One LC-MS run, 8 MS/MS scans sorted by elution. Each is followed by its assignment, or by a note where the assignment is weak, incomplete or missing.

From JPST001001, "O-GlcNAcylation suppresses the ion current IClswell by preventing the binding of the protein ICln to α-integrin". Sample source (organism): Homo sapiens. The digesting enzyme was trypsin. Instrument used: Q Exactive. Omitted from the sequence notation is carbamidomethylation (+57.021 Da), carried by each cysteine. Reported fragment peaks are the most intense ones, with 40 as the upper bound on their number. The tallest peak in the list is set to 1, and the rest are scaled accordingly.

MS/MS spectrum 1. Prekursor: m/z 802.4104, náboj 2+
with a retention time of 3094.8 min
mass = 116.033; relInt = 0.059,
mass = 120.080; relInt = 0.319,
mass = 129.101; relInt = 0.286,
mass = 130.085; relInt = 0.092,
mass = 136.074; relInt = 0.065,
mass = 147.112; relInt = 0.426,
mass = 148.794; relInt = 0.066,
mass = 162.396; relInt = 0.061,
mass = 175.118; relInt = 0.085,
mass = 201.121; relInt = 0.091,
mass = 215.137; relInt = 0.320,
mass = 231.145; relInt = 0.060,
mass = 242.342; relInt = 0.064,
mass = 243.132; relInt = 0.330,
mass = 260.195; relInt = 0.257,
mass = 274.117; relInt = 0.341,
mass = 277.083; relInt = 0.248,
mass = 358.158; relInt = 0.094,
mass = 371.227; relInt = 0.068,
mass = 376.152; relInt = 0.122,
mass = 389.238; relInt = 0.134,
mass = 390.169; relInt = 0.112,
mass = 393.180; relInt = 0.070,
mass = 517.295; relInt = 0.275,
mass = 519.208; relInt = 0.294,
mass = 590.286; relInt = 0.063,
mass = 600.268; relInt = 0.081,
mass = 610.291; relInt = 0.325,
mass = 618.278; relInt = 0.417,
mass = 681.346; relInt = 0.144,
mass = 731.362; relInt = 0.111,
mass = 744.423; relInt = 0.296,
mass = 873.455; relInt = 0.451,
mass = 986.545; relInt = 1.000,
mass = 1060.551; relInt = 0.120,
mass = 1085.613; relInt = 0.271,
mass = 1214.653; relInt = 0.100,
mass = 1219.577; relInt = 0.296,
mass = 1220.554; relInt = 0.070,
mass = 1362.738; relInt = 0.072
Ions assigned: y(1) +K (147.112) | y(2) +L (260.195) | y(3) +E (389.238) | y(4) +Q (517.295) | y(6) +NL (744.423) | y(7) +E (873.455) | y(8) +L (986.545) | y(9) +V (1085.613) | y(10) +E (1214.653) | y(11)++ +M[Oxidation] (681.346) | b(2) +LE (243.132) | b(3) +M[Oxidation] (390.169) | b(4) +E (519.208) | b(5) +V (618.278) | b(6) +L (731.362) | y(1)-H2O (129.101) | y(1)-NH3 (130.085) | y(3)-H2O (371.227) | b(5)-H2O (600.268) | a(2) (215.137) | a(5) (590.286) | internal-EM[Oxidation] (277.083) | internal-M[Oxidation]EV (376.152)
Suggested sequence: LEM[Oxidation]EVLENLQELK (0.99)
Explained intensity: 72%
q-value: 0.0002
Source protein: Splicing factor YJU2 (YJU2, Q9BW85)
Residues: 146-158

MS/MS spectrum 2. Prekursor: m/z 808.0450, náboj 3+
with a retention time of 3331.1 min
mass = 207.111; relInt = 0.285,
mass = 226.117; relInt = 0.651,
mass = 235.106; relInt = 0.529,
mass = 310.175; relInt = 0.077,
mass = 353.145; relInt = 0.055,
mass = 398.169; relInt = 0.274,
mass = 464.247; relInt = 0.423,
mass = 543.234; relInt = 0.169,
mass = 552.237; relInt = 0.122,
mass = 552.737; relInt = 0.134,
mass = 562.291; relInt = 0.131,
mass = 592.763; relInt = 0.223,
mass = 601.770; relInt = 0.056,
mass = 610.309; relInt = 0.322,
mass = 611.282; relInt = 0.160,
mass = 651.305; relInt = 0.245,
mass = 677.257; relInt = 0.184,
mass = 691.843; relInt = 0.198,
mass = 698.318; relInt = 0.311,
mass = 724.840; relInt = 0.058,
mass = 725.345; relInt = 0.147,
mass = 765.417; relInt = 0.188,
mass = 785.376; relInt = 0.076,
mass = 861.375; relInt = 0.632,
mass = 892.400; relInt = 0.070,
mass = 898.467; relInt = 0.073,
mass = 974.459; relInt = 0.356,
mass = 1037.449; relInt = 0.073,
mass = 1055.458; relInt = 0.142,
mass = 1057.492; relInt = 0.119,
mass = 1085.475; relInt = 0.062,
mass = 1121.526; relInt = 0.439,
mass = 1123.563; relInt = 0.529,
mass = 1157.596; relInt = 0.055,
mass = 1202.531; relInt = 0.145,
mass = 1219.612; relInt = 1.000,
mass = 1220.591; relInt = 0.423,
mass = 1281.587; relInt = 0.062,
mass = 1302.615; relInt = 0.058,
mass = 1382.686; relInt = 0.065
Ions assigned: y(2) +YK (310.175) | y(4) +PG (464.247) | y(5) +M[Oxidation] (611.282) | y(6) +S (698.318) | y(7) +Y (861.375) | y(8) +I (974.459) | y(9) +F (1121.526) | y(10) +V (1220.591) | b(6) (677.257) | b(10)++ (552.237) | b(11) +V (1202.531) | b(11)++ (601.770) | b(12)++ +V (651.305) | b(13)++ +F (724.840) | b(10)-H2O++ (543.234) | b(11)-H2O++ (592.763) | b(10)++ 13C (552.737)
Suggested sequence: HTHEGDPLESVVFIYSM[Oxidation]PGYK (0.99)
Explained intensity: 45%
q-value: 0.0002
Source protein: Twinfilin-2 (TWF2, Q6IBS0)
Residues: 243-263

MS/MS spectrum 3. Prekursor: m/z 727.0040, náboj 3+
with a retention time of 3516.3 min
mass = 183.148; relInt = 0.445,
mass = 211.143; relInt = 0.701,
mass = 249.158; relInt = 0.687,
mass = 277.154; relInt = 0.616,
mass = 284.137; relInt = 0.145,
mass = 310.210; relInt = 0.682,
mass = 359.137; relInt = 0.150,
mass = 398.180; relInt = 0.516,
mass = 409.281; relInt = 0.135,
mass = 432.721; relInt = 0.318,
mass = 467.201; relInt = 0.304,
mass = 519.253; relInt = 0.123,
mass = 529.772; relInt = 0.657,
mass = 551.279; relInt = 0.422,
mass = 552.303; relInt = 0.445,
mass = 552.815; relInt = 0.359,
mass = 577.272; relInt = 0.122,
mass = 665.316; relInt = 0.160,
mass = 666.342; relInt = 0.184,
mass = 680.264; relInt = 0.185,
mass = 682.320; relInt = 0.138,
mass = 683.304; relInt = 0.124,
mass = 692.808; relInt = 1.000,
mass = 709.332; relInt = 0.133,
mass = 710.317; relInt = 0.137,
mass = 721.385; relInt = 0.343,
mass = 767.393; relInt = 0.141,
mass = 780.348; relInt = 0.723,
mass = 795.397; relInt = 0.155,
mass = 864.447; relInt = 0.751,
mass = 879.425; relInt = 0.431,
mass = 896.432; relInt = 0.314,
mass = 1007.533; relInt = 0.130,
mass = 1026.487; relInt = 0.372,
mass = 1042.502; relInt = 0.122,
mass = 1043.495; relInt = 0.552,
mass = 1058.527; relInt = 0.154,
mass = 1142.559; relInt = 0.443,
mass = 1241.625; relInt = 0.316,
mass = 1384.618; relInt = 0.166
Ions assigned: y(6) (665.316) | y(7) +D (780.348) | y(8) +V (879.425) | y(9) +F (1026.487) | y(12) +PNM[Oxidation] (1384.618) | y(12)++ (692.808) | b(2) +IY (277.154) | b(6) (682.320) | b(7) +I (795.397) | a(2) (249.158) | internal-PNM[Oxidation] (359.137)
Suggested sequence: IYFGSNIPNM[Oxidation]FVDSSCALK (0.90)
Explained intensity: 33%
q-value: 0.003
Source protein: Erlin-1 (ERLIN1, O75477)
Residues: 297-315

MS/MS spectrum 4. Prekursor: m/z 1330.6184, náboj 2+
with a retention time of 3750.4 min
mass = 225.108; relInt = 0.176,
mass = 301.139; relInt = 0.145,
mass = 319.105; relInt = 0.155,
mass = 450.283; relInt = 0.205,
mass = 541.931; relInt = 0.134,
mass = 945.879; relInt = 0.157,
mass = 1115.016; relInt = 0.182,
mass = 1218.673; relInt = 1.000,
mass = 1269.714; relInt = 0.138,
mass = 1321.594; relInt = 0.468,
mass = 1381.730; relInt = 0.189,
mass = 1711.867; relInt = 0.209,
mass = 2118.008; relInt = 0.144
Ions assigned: y(3) +FKR (450.283) | y(11) (1218.673) | y(12) +Y (1381.730) | y(15) +GCI (1711.867) | y(19)++ (1115.016) | b(3) +CSA (319.105) | precursor-H2O++ (1321.594)
Suggested sequence: CSAIWSEDGCIYPATIASIDFKR (0.90)
Explained intensity: 73%
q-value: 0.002
Source protein: Survival motor neuron protein (SMN1, Q16637)
Residues: 98-120

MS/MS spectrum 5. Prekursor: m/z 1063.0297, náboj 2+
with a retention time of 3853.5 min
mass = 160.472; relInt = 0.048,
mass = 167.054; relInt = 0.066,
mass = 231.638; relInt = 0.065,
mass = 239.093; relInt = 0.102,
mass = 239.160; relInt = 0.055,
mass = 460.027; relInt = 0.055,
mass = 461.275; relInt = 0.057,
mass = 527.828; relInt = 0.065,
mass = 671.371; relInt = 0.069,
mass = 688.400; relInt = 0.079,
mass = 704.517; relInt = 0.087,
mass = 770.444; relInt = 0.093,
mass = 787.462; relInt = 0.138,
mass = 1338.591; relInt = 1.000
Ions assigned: y(11) (1338.591) | b(4) (461.275) | b(6) +LN (688.400) | b(7) +V (787.462) | b(6)-NH3 (671.371) | b(7)-NH3 (770.444)
Suggested sequence: TLFVLNVPPYCTEESLSR (0.60)

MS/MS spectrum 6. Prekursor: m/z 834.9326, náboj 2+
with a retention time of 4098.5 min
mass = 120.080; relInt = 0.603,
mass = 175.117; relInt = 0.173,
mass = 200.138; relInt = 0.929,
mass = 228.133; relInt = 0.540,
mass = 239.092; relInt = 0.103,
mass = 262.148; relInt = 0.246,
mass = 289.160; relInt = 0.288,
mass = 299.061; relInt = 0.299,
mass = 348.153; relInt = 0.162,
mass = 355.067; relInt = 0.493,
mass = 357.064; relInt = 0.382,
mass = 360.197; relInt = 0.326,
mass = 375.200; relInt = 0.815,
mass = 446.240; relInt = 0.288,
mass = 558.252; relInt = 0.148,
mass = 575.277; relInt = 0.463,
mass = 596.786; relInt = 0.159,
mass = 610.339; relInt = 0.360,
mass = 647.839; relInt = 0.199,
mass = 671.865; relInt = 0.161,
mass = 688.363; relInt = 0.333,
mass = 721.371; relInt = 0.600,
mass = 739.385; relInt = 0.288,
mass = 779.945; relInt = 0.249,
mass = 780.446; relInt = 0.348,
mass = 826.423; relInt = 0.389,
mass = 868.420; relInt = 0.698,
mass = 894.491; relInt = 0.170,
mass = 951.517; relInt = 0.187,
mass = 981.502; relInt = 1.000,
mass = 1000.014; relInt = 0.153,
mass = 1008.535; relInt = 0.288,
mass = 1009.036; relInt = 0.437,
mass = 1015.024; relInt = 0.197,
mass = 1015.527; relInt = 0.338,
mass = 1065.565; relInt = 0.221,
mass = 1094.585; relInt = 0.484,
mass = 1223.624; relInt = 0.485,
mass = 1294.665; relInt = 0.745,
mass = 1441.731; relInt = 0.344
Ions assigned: y(1) +R (175.117) | y(2) +N (289.160) | y(3) +A (360.197) | y(5) +HL (610.339) | y(6) +E (739.385) | y(7) +E (868.420) | y(8) +I (981.502) | y(9) +I (1094.585) | y(10) +E (1223.624) | y(11) +A (1294.665) | y(11)++ (647.839) | y(12) +F (1441.731) | y(12)++ (721.371) | b(2) +NL (228.133) | b(3) +F (375.200) | b(4) +A (446.240) | b(5) +E (575.277) | b(6) +I (688.363) | b(5)-NH3 (558.252) | a(2) (200.138) | precursor-NH3++ (826.423) | internal-FAE (348.153) | Imm-F (120.080)
Suggested sequence: NLFAEIIEEHLANR (0.99)
Explained intensity: 71%
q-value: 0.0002
Source protein: Histone PARylation factor 1 (HPF1, Q9NWY4)
Residues: 323-336

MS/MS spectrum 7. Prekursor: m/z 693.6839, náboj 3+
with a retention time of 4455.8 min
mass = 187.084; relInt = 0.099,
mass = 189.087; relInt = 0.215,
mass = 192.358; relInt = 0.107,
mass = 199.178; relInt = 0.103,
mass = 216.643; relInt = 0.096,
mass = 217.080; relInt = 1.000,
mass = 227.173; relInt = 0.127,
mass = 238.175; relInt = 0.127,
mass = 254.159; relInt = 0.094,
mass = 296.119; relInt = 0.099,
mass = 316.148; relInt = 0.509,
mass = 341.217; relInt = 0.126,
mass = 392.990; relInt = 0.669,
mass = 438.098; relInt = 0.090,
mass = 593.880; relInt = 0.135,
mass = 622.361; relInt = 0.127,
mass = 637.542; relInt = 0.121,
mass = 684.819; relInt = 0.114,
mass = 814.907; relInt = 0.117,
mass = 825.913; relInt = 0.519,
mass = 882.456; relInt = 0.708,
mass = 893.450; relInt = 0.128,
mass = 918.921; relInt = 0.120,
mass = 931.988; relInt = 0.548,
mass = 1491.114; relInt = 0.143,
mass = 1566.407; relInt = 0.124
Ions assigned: y(14)++ (825.913) | y(15)++ +I (882.456) | y(16)++ +V (931.988) | b(2) +SE (217.080) | b(3) +V (316.148) | a(2) (189.087)
Suggested sequence: SEVICSIHFLDGVVQTFK (0.90)
Explained intensity: 55%
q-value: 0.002
Source protein: Tyrosine-protein phosphatase non-receptor type 3 (PTPN3, P26045)
Residues: 27-44

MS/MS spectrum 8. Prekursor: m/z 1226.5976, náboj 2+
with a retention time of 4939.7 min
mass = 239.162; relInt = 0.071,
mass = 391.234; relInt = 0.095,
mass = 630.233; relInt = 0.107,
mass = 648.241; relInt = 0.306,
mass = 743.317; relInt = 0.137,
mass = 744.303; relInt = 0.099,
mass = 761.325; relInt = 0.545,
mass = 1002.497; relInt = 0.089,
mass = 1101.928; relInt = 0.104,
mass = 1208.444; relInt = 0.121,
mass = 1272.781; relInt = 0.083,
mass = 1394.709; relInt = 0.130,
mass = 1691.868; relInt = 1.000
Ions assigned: y(3) +PFK (391.234) | y(12) (1394.709) | y(15) +PTV (1691.868) | b(6) (648.241) | b(7) +I (761.325) | b(6)-H2O (630.233) | b(7)-H2O (743.317) | b(7)-NH3 (744.303)
Suggested sequence: NSSETEIPTVSVLADEEFLPFK (0.60)